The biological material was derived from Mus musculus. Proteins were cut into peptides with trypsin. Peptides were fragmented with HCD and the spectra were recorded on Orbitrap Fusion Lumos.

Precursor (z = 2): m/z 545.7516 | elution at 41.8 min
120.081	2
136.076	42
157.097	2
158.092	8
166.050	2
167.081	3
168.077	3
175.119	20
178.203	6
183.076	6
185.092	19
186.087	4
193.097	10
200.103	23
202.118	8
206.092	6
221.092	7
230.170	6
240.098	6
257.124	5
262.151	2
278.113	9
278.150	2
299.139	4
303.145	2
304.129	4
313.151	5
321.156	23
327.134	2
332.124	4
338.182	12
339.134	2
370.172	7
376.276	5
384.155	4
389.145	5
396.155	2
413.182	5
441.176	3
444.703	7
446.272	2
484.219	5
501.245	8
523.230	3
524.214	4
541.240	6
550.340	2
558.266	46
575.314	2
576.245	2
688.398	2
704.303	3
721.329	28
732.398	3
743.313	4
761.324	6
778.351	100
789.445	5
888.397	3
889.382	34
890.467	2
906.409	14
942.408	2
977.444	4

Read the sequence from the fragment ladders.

Precursor neutral mass is 1089.489 Da (m/z 545.7516, charge state 2+).

Starting from water plus a proton (19.018), the y series reads from the C-terminus:
y1 175.119: +156.101 = R
y2 338.182: +163.063 = Y
y3 501.245: +163.063 = Y
y4 558.266: +57.021 = G
y5 721.329: +163.063 = Y
y6 778.351: +57.022 = G
y7 906.409: +128.058 = Q
y8 977.444: +71.035 = A
Remainder from the last y ion to MH+: 113.05 = A with the terminal +42.01

b ladder, starting at 1.007 for a proton, read from the N-terminus:
b2 185.092: +184.085 = a gap that may be P + S (this step gives no order)
b3 313.151: +128.059 = Q
b4 370.172: +57.021 = G

Record: peptide (ac)-AAQGYGYYR, matched; mass 1089.488 Da, calculated.

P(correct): 99%
Peaks accounted for: immonium Y 136.076 | a2 157.097 | y1-NH3 158.092 | b2-H2O 167.081 | y1 175.119 | b2 185.092 | int. QG 186.087 | int. GY-CO 193.097 | int. AQ 200.103 | int. GY 221.092 | int. AQG 257.124 | int. GYG 278.113 | int. YY-CO 299.139 | b3 313.151 | y2-NH3 321.156 | int. YY 327.134 | y2 338.182 | b4 370.172 | int. YGY 384.155 | int. GYGY 441.176 | y3-NH3 484.219 | y3 501.245 | y4-NH3 541.240 | y4 558.266 | y5-NH3 704.303 | y5 721.329 | y6-NH3 761.324 | y6 778.351 | y7-NH3 889.382 | y7 906.409 | y8 977.444